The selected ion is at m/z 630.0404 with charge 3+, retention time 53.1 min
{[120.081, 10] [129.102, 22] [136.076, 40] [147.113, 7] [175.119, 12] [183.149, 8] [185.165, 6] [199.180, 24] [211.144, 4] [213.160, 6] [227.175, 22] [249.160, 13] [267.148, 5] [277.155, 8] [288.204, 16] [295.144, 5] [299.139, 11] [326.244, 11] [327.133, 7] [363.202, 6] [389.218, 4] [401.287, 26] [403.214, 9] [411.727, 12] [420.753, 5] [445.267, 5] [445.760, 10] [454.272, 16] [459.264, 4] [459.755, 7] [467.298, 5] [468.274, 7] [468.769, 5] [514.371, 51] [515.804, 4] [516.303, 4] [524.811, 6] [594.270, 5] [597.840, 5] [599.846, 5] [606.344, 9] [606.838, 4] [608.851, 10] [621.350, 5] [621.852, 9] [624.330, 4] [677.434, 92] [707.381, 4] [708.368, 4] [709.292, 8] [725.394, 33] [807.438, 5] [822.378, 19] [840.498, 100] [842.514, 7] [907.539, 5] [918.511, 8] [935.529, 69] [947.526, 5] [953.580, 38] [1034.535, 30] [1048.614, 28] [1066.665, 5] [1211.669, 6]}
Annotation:
Imm-Y	136.076
y1	175.119
internal PI-CO	183.149
internal II-CO	199.180
internal PI	211.144
internal II	227.175
internal IY-CO	249.160
internal IY	277.155
y2	288.204
internal YY-CO	299.139
internal YY	327.133
b7^2+	363.202
y3	401.287
b8-NH3^2+	403.214
b8^2+	411.727
y6^2+	420.753
b9-H2O^2+	459.264
b9-NH3^2+	459.755
b4	467.298
b9^2+	468.274
y4	514.371
b10-H2O^2+	515.804
b10-NH3^2+	516.303
b10^2+	524.811
b11^2+	606.344
y5	677.434
b7-H2O	707.381
b7-NH3	708.368
b7	725.394
y6	840.498
a9	907.539
b9-NH3	918.511
b9	935.529
y7	953.580
b10	1048.614
y8	1066.665
b11	1211.669
Putative IDs:
1) KPIQSNGPIIYYILLR: 99%
Mods: none; Elemental formula: C90H146N22O22; Calculated monoisotopic mass: 1887.0982 Da; Bond coverage: 10 of 15; Measured neutral mass: 1887.099 Da

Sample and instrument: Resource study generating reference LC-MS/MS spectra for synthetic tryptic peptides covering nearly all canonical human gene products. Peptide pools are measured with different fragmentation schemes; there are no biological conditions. Experimental condition: run type: standard. Fragmented using HCD. Origin: chemical peptide synthesis.